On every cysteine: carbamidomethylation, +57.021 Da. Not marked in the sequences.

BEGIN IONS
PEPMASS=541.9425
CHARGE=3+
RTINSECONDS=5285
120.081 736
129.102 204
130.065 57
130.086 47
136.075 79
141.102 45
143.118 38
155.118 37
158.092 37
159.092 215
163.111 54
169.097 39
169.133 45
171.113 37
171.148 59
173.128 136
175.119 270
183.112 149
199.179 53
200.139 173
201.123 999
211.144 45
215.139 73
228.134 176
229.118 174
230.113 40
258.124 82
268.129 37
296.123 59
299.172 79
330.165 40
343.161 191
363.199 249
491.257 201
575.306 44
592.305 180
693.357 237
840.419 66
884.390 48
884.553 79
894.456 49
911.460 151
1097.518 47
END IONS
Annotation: 175.12 y1 +R, 363.20 y3 +ST, 491.26 y4 +Q, 592.31 y5 +T, 693.36 y6 +T, 840.42 y7 +F, 911.46 y8 +A, 229.12 b2 +DI, 343.16 b3 +N, 158.09 y1-NH3, 201.12 a2, 200.14 int IN-CO, 228.13 int IN, 230.11 int TQ, 258.12 int AW, 299.17 int NLA, 120.08 F immonium, 159.09 W immonium
ID: DINLAWAFTTQSTR - secure
Modified residues: none
Monoisotopic mass: 1622.8053 Da
Mass error: +0.2 ppm
Share of listed intensity explained: 73%
Backbone bonds with an ion: 9 of 13
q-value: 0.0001
Taxon: Myxococcus xanthus
Order not fixed by the main ion series: D1-I2, L4-W6, S12-T13

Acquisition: Sample origin: Myxococcus xanthus DK 1622. Sample details: strain: DK1622 derivative. Proteolytic enzyme: trypsin. The spectra were recorded on Q Exactive.